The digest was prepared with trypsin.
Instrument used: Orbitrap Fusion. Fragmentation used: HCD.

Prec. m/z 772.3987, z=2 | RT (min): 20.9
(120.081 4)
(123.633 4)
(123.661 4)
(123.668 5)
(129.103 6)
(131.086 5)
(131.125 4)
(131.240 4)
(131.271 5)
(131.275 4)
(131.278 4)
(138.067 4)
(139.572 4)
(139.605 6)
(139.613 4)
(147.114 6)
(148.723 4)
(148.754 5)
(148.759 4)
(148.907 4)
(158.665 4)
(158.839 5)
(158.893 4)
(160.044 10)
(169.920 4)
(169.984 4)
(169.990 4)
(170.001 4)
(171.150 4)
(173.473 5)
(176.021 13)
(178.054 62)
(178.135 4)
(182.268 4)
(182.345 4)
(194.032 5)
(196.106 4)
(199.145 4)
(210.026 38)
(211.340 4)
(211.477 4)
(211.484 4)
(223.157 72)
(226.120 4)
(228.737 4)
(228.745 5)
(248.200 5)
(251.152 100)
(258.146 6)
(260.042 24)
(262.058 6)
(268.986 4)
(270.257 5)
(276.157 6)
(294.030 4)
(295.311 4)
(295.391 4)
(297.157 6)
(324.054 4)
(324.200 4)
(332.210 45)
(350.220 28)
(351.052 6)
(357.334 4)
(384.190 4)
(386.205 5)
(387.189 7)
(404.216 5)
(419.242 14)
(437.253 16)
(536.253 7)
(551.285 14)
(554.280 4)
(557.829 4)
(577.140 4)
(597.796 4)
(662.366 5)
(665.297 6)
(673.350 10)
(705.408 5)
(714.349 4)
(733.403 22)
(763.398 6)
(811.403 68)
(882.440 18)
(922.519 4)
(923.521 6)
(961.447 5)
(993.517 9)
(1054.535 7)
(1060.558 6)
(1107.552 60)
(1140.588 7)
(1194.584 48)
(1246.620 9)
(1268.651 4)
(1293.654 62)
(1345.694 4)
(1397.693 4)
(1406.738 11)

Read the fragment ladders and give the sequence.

Neutral precursor mass: 1542.783 Da, from m/z 772.3987 at charge 2+.

y series | from C-terminus | start H2O + H+ (19.018):
y1 147.114: +128.096 = K
y2 276.157: +129.043 = E
y3 404.216: +128.059 = Q
y4 551.285: +147.069 = F
y5 714.349: +163.064 = Y
y6 811.403: +97.054 = P
y7 882.440: +71.037 = A
y9 1107.552: +225.112 = possibly P + Q (order not shown)
y10 1194.584: +87.032 = S
y11 1293.654: +99.070 = V
y12 1406.738: +113.084 = L/I
From the last y ion to the intact peptide (MH+): 137.05 = H

b ladder, read from the N-terminal end, beginning with a proton (1.007):
b2 251.152: +250.145 = possibly H + L/I (order not shown)
b3 350.220: +99.068 = V
b4 437.253: +87.033 = S
b6 662.366: +225.113 = possibly P + Q (order not shown)
b7 733.403: +71.037 = A
b9 993.517: +260.114 = possibly L/I + M(+15.99), or P + Y (order not shown)
b10 1140.588: +147.071 = F
b11 1268.651: +128.063 = Q
b12 1397.693: +129.042 = E
From the final b ion to the full peptide (MH+, water subtracted): 128.09 = K

Result: HLVS{225.113}APYFQEK, incomplete where a mass is shown. Each L may be isoleucine.

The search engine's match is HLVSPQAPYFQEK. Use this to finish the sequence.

225.113 = PQ (calculated 225.111)
Calculated mass 1542.783 Da; observed 1542.783 Da.

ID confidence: 99%
Peaks accounted for:
120.081	imm(F)
129.103	y(1)-H2O
147.114	y(1)
223.157	a(2)
226.120	internal PQ
251.152	b(2)
258.146	y(2)-H2O
276.157	y(2)
297.157	internal PQA
332.210	b(3)-H2O
350.220	b(3)
384.190	internal SPQA
386.205	y(3)-H2O
387.189	y(3)-NH3
404.216	y(3)
419.242	b(4)-H2O
437.253	b(4)
536.253	internal PYFQ
551.285	y(4)
554.280	y(9)^2+
597.796	y(10)^2+
662.366	b(6)
665.297	internal PYFQE
705.408	a(7)
714.349	y(5)
733.403	b(7)
763.398	parent-H2O^2+
811.403	y(6)
882.440	y(7)
993.517	b(9)
1107.552	y(9)
1140.588	b(10)
1194.584	y(10)
1268.651	b(11)
1293.654	y(11)
1397.693	b(12)
1406.738	y(12)